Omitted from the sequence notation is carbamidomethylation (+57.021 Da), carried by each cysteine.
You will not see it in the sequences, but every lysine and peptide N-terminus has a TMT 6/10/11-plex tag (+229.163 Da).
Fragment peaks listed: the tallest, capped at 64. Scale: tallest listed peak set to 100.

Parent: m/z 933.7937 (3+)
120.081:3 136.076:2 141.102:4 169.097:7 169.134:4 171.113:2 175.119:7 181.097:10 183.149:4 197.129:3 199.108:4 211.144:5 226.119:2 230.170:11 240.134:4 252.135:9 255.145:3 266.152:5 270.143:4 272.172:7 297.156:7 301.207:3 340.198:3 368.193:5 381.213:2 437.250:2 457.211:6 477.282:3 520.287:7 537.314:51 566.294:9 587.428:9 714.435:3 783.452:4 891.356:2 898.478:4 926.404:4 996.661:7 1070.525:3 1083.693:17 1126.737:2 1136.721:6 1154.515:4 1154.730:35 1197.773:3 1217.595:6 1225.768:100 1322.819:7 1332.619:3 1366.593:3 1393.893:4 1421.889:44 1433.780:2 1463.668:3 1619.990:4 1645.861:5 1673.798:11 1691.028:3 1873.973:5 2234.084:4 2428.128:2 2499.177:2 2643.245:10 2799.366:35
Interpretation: AAGLATMISTMRPDIDNMDEYVR 0.90
Molecular formula: C115[13C]4H196N31[15N]O39S3
Theoretical neutral mass: 2798.3604 Da
Matched intensity: 19%
Bonds covered: 9 of 22
Species: Homo sapiens
Interpreted peaks:
120.081 3 ?
136.076 2 imm. Y
141.102 4 ?
169.097 7 ?
169.134 4 ?
171.113 2 ?
175.119 7 y1
181.097 10 ?
183.149 4 ?
197.129 3 ?
199.108 4 ?
211.144 5 ?
226.119 2 ?
230.170 11 intact tag
240.134 4 ?
252.135 9 ?
255.145 3 ?
266.152 5 ?
270.143 4 ?
272.172 7 ?
297.156 7 ?
301.207 3 b1
340.198 3 ?
368.193 5 ?
381.213 2 ?
437.250 2 y3
457.211 6 ?
477.282 3 ?
520.287 7 ?
537.314 51 ?
566.294 9 y4
587.428 9 ?
714.435 3 b6
783.452 4 ?
891.356 2 ?
898.478 4 ?
926.404 4 y7
996.661 7 ?
1070.525 3 ?
1083.693 17 ?
1126.737 2 ?
1136.721 6 ?
1154.515 4 y9
1154.730 35 ?
1197.773 3 ?
1217.595 6 ?
1225.768 100 ?
1322.819 7 ?
1332.619 3 ?
1366.593 3 y11
1393.893 4 ?
1421.889 44 ?
1433.780 2 b12
1463.668 3 ?
1619.990 4 ?
1645.861 5 b14
1673.798 11 ?
1691.028 3 ?
1873.973 5 b16
2234.084 4 b19
2428.128 2 y21
2499.177 2 y22
2643.245 10 ?
2799.366 35 precursor

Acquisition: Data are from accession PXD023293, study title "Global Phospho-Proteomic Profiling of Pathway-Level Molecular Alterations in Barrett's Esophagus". Origin (species): Homo sapiens. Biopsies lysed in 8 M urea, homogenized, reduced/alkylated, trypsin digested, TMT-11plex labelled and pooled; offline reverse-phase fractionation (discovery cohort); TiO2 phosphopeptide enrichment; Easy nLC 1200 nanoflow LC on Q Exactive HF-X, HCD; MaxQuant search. Sample conditions: material: esophageal biopsy; multiplexed: Barrett's esophagus, paired adjacent normal and non-Barrett's control biopsies. The proteins were cleaved with trypsin. MS used: Q Exactive HF-X. The software merged each recognised isotope cluster into one peak at charge 1.